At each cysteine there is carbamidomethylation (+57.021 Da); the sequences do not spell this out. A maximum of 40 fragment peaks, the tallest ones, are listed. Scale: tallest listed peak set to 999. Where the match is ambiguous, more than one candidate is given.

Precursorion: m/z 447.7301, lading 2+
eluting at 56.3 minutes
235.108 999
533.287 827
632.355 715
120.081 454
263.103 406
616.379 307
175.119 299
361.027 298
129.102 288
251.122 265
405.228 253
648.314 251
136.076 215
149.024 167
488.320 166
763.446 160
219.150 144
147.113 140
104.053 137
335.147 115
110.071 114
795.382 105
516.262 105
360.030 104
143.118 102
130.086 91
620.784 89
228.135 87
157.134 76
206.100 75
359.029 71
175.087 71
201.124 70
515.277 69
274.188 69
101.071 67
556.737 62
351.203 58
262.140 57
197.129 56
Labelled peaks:
  175.12 y1+
  274.19 y2+
  405.23 y3+
  533.29 y4+
  632.36 y5+
  263.10 b2+
  515.28 y4-H2O+
  516.26 y4-NH3+
  235.11 a2+
  228.14 int VQ
  101.07 imm Q
  104.05 imm M
  120.08 imm F
First choice: DFVQMVR
Chance of being right: 0.99
Runners-up: none in contention
PTMs: none
Formula: C39H63N11O11S
Theoretical neutral mass: 893.4429 Da
Matched intensity: 55%
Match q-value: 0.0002
Precursor neutral mass: 893.446 Da
Stretches of unproven order: D1-F2

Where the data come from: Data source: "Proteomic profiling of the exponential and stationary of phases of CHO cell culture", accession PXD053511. The sample derives from Cricetulus griseus. Sample details: strain: CHO-K1GS (non-antibody producing); material: cell pellet; medium: CD FortiCHO with 4 mM L-glutamine; treatment: cycloheximide before harvest; dose: 100 µg/ml for 5 min; time: 96 h (exponential phase). Enzyme used for proteolysis: trypsin. Acquisition: HCD on Orbitrap Eclipse.